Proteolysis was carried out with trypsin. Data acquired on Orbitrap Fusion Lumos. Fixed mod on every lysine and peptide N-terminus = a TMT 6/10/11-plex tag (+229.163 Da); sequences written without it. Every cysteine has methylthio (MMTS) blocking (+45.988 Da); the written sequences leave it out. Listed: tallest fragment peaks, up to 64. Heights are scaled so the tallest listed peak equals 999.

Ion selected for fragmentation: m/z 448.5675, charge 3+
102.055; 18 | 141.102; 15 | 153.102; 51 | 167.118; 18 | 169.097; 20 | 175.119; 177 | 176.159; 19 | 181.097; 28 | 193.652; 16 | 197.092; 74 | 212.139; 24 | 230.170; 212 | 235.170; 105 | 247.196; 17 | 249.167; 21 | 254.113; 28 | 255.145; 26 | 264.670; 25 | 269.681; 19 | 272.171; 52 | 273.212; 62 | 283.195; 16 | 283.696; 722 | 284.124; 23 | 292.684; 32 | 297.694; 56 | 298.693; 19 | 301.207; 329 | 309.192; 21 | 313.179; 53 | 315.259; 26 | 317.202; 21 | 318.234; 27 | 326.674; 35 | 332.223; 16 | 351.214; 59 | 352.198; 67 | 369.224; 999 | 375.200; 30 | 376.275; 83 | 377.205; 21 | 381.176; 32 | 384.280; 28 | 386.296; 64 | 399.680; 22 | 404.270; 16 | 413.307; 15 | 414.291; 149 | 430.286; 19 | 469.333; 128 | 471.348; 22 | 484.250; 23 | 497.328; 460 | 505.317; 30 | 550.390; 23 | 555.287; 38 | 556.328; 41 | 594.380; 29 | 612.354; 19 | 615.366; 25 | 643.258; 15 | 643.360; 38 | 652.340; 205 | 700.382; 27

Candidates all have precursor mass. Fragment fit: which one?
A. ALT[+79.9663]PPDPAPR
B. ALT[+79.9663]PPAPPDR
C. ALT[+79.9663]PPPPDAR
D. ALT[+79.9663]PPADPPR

It's D: ALT[+79.9663]PPADPPR. Matching b and y ions: 8 for A, 8 for B, 8 for C and 10 for D.

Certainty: firm, 99%
Labelled peaks: int PA-CO at 141.10; int PA at 169.10; y(1) at 175.12; intact tag at 230.17; y(2)-NH3 at 255.15; y(2) at 272.17; a(1) at 273.21; int PAD at 284.12; b(1) at 301.21; y(6)++ at 326.67; y(3)-H2O at 351.21; y(3)-NH3 at 352.20; y(3) at 369.22; y(7)++ at 375.20; int PPAD at 381.18; a(2) at 386.30; b(2) at 414.29; y(4) at 484.25; b(3)-H3PO4 at 497.33; y(5) at 555.29; b(4)-H3PO4 at 594.38; y(6) at 652.34